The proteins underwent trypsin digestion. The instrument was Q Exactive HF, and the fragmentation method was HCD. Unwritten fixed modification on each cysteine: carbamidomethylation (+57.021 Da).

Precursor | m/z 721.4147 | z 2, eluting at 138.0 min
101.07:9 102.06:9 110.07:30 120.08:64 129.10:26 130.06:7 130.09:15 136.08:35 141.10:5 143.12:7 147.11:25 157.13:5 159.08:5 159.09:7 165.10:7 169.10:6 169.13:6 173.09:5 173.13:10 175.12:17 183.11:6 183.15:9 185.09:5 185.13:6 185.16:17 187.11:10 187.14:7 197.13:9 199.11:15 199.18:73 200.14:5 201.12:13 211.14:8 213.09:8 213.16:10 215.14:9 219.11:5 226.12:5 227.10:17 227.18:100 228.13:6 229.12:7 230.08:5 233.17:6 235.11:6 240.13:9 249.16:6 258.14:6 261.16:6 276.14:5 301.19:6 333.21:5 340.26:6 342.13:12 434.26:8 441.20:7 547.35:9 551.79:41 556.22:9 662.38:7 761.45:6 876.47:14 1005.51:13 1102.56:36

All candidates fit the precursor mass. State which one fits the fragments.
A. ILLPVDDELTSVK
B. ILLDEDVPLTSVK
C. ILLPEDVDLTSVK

C

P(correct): 99%
Peak identities:
m/z 102.06: imm(E)
m/z 129.10: y1-H2O
m/z 130.09: y1-NH3
m/z 147.11: y1
m/z 169.10: internal SV-H2O
m/z 183.15: internal LP-CO
m/z 187.11: internal SV
m/z 187.14: internal LT-CO
m/z 197.13: internal LT-H2O
m/z 199.11: internal PE-CO
m/z 199.18: a2
m/z 201.12: internal DL-CO
m/z 211.14: internal LP
m/z 215.14: internal LT
m/z 227.10: internal PE
m/z 227.18: b2
m/z 229.12: internal DL
m/z 333.21: y3
m/z 340.26: b3
m/z 342.13: internal PED
m/z 434.26: y4
m/z 441.20: internal PEDV
m/z 547.35: y5
m/z 551.79: y10++
m/z 662.38: y6
m/z 876.47: y8
m/z 1005.51: y9
m/z 1102.56: y10